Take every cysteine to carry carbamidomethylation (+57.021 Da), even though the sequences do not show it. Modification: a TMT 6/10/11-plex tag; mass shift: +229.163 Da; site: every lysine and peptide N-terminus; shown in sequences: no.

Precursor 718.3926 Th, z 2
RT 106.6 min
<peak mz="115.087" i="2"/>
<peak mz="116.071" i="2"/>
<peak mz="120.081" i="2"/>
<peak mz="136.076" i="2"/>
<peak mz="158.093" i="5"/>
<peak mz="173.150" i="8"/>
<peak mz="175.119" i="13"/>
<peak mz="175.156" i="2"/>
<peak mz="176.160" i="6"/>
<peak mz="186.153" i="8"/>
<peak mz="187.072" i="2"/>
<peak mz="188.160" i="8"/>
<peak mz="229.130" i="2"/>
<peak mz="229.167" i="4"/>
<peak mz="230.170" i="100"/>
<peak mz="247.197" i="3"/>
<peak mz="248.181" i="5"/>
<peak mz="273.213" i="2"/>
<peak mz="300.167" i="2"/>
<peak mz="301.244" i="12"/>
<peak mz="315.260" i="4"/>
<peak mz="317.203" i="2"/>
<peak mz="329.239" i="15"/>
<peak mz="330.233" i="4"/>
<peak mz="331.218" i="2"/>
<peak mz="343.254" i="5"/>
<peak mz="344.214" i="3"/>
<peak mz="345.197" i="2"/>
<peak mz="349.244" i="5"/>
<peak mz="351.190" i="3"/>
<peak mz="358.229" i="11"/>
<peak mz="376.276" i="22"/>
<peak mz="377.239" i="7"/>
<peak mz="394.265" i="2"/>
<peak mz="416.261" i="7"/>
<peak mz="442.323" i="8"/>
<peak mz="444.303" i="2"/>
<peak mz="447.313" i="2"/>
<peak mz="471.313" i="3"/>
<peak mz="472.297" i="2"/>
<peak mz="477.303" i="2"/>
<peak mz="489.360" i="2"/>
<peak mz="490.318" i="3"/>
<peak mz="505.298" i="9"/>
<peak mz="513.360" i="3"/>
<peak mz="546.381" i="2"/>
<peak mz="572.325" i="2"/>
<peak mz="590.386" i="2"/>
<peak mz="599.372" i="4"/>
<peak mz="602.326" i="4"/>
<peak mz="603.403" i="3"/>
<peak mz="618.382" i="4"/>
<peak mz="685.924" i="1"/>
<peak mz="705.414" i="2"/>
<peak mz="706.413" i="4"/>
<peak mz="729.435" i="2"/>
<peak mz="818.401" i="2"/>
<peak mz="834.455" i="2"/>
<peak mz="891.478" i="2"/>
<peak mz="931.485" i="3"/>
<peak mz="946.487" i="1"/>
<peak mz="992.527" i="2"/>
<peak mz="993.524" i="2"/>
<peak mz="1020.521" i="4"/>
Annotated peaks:
y1 +R	175.12
y4 +VAA	416.26
y6 +GE	602.33
y8 +SE	818.40
y9 +I	931.49
b1 +F	377.24
b2 +Q	505.30
b3 +I	618.38
b4 +S	705.41
b5 +E	834.46
b6 +G	891.48
b7 +E	1020.52
y1-NH3	158.09
y2-NH3	229.13
y3-NH3	300.17
a1	349.24
a2	477.30
a3	590.39
a7	992.53
F immonium	120.08
cleaved tag	230.17
Candidates:
- FQISEGEVAAR	confident
PTMs: only the fixed ones; Protein: Syntaxin 6/10/61 N-terminal domain-containing protein (EHUX00137_LOCUS15015, A0A7S3S6V9); Protein positions: 73-83
Looks chimeric with: VLATDCGIK, 2+, precursor 717.93. Ions: y1 376.28, b2 442.32, y2 489.36, b3 513.36, y3 546.38, y4 706.41, b5 729.44, b7 946.49, y7 993.52

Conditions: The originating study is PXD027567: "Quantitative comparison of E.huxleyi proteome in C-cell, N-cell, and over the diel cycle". This one is from Emiliania huxleyi. Protease for the digest: trypsin. How were the spectra acquired? On Q Exactive HF, using HCD.